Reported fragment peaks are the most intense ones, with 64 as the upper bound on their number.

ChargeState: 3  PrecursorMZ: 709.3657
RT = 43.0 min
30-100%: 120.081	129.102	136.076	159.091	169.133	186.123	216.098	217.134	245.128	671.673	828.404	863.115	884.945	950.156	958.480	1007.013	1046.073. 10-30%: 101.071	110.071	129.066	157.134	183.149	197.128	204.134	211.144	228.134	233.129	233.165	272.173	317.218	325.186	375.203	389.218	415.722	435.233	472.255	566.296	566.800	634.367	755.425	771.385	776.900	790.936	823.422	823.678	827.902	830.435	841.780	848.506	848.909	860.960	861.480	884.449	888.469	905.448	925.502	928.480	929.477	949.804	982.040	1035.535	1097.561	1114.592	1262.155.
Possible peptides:
  IPFIN[Deamidated]FFDGFRTSHEIGK (toss-up, 40%)
Neutral mass: 2125.075 Da
Labelled peaks:
- 129.10: y1-18
- 884.95: y15^2+
- 958.48: y16^2+
- 120.08: F immonium
- 671.67: y17^3+
- 828.40: y14^2+
- 186.12: y2-18
- 1007.01: y17^2+
- 771.39: y7
- 204.13: y2
- 317.22: y3
- 110.07: H immonium
- 566.80: y10^2+ iso1
- 211.14: b2
- 905.45: b15^2+
- 566.30: y10^2+
- 183.15: a2

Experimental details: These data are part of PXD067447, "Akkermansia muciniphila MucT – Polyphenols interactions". Sample source (organism): Akkermansia muciniphila ATCC BAA-835. Experimental condition: strain: MucT (ATCC BAA-835); material: cells; medium: basal medium; treatment: vehicle control; time: 21 h. Proteins were cut into peptides with trypsin. Which instrument and fragmentation? Orbitrap Exploris 480 and HCD.